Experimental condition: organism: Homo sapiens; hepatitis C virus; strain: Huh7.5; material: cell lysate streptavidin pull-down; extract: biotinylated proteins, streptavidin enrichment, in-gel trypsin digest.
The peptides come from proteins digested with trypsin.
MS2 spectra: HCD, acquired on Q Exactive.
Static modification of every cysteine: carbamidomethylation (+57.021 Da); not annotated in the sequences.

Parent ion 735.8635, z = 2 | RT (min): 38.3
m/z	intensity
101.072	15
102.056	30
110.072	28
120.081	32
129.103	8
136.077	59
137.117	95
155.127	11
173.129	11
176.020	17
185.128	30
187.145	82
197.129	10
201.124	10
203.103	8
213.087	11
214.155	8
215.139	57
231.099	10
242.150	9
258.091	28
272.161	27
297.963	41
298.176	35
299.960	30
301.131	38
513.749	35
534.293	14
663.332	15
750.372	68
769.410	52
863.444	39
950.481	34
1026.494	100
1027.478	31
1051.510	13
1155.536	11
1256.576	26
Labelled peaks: 1026.494 y_9, 187.145 a_2, 215.139 b_2, 769.410 y_7, 513.749 y_9^2, 298.176 b_3-H2O, 102.056 immonium E, 185.128 y_1, 272.161 y_2, 1256.576 y_11, 1155.536 y_10, 197.129 b_2-H2O
Peptide: TLTEPCPLASESR(+10.01) (prob. 99%)
Monoisotopic mass: 1469.7060 Da | Mass error: +4.4 ppm | Explained intensity: 42% | Cleavages seen: 6 of 12 | Order taken from the database: T1-L2, P5-C6, P7-E11